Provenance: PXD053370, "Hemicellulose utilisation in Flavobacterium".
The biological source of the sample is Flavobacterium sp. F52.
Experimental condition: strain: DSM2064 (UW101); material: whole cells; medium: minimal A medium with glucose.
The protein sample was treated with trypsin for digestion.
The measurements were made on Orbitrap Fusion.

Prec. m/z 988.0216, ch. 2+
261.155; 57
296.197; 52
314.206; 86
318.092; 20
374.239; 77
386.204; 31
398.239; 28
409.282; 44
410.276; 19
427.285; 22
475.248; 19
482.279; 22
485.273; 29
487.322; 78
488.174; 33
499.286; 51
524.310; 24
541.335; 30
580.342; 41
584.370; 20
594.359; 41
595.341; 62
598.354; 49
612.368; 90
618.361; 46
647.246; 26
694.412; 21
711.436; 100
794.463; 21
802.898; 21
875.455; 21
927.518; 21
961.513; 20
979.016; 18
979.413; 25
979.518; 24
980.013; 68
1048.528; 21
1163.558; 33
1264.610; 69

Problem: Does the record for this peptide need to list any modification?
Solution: No modifications to list.

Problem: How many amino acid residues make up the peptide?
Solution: Peptide length = 18 residues.

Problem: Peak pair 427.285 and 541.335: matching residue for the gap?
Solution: The step is 114.050; asparagine (N) has residue mass 114.043 and matches it.

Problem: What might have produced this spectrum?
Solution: LISINAVTDSDDLMIINK
ID confidence: 0.98

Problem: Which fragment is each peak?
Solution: 261.155 y(2)+, 296.197 b(3)-H2O+, 314.206 b(3)+, 318.092 DSD internal, 374.239 y(3)+, 386.204 SINA internal, 398.239 INAV internal, 409.282 b(4)-H2O+, 427.285 b(4)+, 487.322 y(4)+, 524.310 b(5)-NH3+, 541.335 b(5)+, 594.359 b(6)-H2O+, 595.341 b(6)-NH3+, 612.368 b(6)+, 618.361 y(5)+, 694.412 b(7)-NH3+, 711.436 b(7)+, 794.463 b(8)-H2O+, 927.518 b(9)+, 961.513 y(8)+, 979.016 precursor-H2O++, 979.518 precursor-NH3++, 1048.528 y(9)+, 1163.558 y(10)+, 1264.610 y(11)+

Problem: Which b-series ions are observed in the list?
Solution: b3, b4, b5, b6, b7 and b9.

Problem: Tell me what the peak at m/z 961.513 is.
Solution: The ion observed at m/z 961.513 is y(8)+. It represents the last 8 residues (DDLMIINK), charge 1+.

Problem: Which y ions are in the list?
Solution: y2, y3, y4, y5, y8, y9, y10 and y11.

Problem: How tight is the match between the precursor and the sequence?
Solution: By calculation the m/z is 988.0244, which means an error of -2.9 ppm.